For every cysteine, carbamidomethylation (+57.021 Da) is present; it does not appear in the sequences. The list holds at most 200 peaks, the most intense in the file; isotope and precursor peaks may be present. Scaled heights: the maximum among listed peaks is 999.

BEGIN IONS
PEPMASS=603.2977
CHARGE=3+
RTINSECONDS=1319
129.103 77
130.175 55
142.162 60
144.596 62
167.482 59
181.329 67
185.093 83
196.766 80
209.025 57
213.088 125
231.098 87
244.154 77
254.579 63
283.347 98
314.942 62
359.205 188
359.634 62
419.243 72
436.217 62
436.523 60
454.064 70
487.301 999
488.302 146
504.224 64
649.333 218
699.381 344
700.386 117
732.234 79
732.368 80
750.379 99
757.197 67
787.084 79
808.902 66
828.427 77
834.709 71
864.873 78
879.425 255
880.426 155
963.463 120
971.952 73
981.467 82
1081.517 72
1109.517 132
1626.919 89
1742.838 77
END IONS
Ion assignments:
| m/z | ion |
|---|---|
| 487.30 | y4 |
| 244.15 | y4(2+) |
| 699.38 | y6 +PD |
| 828.43 | y7 +E |
| 419.24 | b3 +RYV |
| 649.33 | b5 +TE |
| 750.38 | b6 +T |
| 879.43 | b7 +E |
| 1109.52 | b9 +TE |
| 129.10 | y1-H2O |
| 732.37 | b6-H2O |
| 1081.52 | a9 |
| 185.09 | internal-PS |
| 213.09 | internal-PD |
| 231.10 | internal-TE |
| 488.30 | y4 isotope |
| 700.39 | y6 isotope |
| 880.43 | b7 isotope |
Putative peptide: RYVTETETEPDPSRK, high, 99%
Formula: C76H122N22O29 | Calculated monoisotopic mass: 1806.8748 Da | Explained intensity: 61% | Backbone bonds with an ion: 7 of 14 | From protein: NADH dehydrogenase [ubiquinone] 1 beta subcomplex subunit 7 (ndufb7, A0A8C4HX41) | Protein positions: 8-22 | Organism: Dicentrarchus labrax | Neutral mass: 1806.871 Da | Residues whose order the peaks leave open: R1-V3, T4-E5, P10-D11, P12-K15

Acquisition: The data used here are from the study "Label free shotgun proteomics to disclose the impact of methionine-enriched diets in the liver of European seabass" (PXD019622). The material is from Dicentrarchus labrax. Sample details: material: liver; time: 85 days of feeding. The enzyme used for digestion was trypsin. The instrument in this experiment was Q Exactive.